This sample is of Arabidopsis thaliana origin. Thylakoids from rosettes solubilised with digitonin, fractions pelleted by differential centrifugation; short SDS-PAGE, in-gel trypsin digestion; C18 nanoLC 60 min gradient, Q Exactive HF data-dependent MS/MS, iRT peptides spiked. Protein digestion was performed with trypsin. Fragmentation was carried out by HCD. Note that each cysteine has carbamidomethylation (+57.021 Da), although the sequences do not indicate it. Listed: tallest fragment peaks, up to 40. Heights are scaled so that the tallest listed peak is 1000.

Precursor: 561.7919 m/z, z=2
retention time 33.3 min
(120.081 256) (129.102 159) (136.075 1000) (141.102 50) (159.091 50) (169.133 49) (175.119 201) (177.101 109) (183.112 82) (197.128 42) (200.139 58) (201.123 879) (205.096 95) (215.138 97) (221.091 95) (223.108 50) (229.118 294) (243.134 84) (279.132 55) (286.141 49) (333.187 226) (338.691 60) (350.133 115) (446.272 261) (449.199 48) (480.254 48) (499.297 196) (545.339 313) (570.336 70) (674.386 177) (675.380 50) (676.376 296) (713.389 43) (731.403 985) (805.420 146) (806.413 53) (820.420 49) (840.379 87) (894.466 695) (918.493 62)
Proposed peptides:
- N[+0.9840]LYGEVIGTR	confident, 98%
PTMs: deamidation on N1
Elemental formula: C49H79N13O17
Precursor mass error: -2.2 ppm
Backbone bonds with an ion: 7 of 9
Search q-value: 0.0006
Neutral mass: 1121.569 Da
Residues the ladder does not order: N1-L2, G8-T9
Ion assignments:
136.075	imm. Y
731.403	y7
201.123	a2
894.466	y8
545.339	y5
229.118	b2
446.272	y4
333.187	y3
175.119	y1
674.386	y6
350.133	YGE internal
221.091	YG internal
286.141	GEV internal
449.199	b4
713.389	y7-H2O